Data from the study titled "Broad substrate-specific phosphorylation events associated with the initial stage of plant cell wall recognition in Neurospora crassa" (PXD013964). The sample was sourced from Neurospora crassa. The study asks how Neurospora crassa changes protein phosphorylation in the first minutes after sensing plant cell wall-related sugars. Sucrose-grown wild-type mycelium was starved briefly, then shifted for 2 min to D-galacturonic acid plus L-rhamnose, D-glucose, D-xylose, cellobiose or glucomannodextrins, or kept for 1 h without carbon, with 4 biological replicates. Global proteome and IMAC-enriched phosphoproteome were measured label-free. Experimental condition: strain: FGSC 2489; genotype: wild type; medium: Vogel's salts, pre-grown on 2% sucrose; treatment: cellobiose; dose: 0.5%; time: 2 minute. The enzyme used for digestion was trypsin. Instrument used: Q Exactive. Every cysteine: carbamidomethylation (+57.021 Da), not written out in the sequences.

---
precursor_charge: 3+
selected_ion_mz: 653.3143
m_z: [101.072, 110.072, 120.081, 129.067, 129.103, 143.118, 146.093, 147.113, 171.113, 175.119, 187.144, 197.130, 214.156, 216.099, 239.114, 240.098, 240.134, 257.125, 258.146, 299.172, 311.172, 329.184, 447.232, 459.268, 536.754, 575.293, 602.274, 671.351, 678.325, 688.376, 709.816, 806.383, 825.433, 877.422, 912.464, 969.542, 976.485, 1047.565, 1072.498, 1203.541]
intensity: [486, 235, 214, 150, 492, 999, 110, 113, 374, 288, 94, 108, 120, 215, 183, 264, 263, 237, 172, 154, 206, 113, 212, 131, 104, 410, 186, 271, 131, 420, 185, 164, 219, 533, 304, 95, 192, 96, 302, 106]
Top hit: GIQQITNMCSHLQNASR
Confidence: 0.99
Modified residues: only the fixed ones; Theoretical neutral mass: 1956.9258 Da; Matched intensity: 62%; Backbone bonds with an ion: 11 of 16; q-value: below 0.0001; Protein match: Small ribosomal subunit protein uS8m (mrps8, Q7SHF3); Position in protein: 2-18; Protein's organism: Neurospora crassa; Observed mass: 1956.921 Da; Residues whose order the peaks leave open: G1-I2, Q4-I5, T6-N7, N14-S16
Fragment assignments: y1+ +R 175.119, y4+ +NAS 447.232, y5+ +Q 575.293, y6+ +L 688.376, y7+ +H 825.433, y8+ +S 912.464, y9+ +C 1072.498, y9++ 536.754, y10+ +M 1203.541, y10++ 602.274, y12++ +TN 709.816, b2+ +GI 171.113, b3+ +Q 299.172, y6-NH3+ 671.351, a2+ 143.118, int. TN 216.099, int. QQ 257.125, int. ITN-H2O 311.172, int. ITN 329.184, Imm-Q 101.072, Imm-H 110.072